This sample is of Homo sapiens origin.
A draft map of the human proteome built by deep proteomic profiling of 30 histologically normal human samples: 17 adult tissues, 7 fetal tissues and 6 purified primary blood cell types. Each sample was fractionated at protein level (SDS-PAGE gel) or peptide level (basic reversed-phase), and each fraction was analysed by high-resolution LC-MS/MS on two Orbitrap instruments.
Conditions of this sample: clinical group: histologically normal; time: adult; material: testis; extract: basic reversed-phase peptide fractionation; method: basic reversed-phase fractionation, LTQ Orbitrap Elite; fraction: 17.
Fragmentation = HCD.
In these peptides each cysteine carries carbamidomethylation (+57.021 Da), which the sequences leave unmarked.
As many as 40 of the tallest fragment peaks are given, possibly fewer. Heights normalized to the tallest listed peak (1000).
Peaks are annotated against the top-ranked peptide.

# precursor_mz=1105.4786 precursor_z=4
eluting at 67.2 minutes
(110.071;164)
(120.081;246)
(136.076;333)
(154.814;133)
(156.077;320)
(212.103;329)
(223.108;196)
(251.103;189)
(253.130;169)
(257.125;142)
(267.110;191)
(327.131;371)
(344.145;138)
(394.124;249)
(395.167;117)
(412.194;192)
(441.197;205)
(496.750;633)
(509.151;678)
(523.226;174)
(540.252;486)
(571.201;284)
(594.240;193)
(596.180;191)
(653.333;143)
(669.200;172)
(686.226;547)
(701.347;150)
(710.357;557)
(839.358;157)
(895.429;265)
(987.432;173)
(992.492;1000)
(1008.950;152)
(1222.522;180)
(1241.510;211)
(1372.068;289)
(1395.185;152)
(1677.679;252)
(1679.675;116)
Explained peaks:
992.492	y9
509.151	b4
496.750	y9 2+
710.357	y6
686.226	int PNDEDD
540.252	y4
327.131	int PND
136.076	imm(Y)
212.103	int PN
156.077	y1
571.201	int PNDED
895.429	y8
394.124	b3
120.081	imm(F)
1241.510	b22 2+
441.197	int PLDD
412.194	y3
267.110	y2-NH3
251.103	a2
523.226	y4-NH3
110.071	imm(H)
839.358	y15 2+
701.347	int PLDDLF
653.333	y5
257.125	int QQ
344.145	int DDI
395.167	y3-NH3
Shortlist:
  YDDDISPSEDKDTDSTKEPLDDLFPNDEDDPGQGIQQQH 90%
Bonds covered: 11 of 38; Observed mass: 4417.885 Da